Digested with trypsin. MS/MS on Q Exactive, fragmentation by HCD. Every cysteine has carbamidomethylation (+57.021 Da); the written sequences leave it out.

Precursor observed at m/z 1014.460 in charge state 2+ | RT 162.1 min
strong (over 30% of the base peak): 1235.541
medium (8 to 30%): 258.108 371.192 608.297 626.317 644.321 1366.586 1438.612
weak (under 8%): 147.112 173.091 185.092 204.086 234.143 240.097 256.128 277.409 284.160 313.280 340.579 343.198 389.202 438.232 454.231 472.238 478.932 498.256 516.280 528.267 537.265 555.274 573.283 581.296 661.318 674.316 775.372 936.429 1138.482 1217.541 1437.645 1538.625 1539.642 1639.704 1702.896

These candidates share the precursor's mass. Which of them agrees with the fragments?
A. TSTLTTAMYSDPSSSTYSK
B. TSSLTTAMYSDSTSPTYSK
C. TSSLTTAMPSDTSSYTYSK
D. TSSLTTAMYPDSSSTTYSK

Candidate C. The b and y ions that match come to 3 for A, 8 for B, 11 for C and 8 for D.

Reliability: 99%
Marked peaks:
147.112 → y1+
234.143 → y2+
498.256 → y4+
661.318 → y5+
936.429 → y8+
1138.482 → y10+
1235.541 → y11+
1366.586 → y12+
1437.645 → y13+
1639.704 → y15+
389.202 → b4+
1217.541 → y11-H2O+
258.108 → b3-H2O+
371.192 → b4-H2O+
472.238 → b5-H2O+
573.283 → b6-H2O+
644.321 → b7-H2O+
775.372 → b8-H2O+
173.091 → internal TA
185.092 → internal PS